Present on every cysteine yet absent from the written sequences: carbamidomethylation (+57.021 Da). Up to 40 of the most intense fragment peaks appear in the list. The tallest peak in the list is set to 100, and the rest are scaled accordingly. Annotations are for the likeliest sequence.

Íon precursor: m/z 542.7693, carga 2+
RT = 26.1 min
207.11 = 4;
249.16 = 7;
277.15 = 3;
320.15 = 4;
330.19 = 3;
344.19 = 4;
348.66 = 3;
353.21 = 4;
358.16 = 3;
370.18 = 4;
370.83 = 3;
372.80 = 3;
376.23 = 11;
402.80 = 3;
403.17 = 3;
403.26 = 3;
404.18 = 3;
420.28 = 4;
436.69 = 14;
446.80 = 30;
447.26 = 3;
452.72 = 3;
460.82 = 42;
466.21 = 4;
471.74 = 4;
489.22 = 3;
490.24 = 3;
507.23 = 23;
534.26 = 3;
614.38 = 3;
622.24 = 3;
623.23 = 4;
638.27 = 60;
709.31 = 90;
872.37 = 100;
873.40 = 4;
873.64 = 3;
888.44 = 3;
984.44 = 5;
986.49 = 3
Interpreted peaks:
| m/z | ion |
|---|---|
| 872.37 | y7 |
| 709.31 | y6 |
| 638.27 | y5 |
| 507.23 | y4 |
| 436.69 | y7++ |
| 376.23 | b3 |
| 447.26 | b4 |
| 534.26 | precursor-NH3++ |
| 489.22 | y4-H2O |
| 403.17 | y3-NH3 |
| 277.15 | LY internal |
What it could be: {"VLYAMSNMR": 0.99}
Mods: none; Formula: C46H77N13O13S2; Theoretical neutral mass: 1083.5205 Da; Matched intensity: 65%; Bonds covered: 4 of 8; Protein: DNA topoisomerase 4 subunit A (parC, O54478)

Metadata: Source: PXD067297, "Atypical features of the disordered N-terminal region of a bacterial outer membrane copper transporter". Sample: Caulobacter vibrioides NA1000. Conditions of this sample: strain: NA1000; medium: PYE. Cleaved with trypsin. The data come from timsTOF Pro.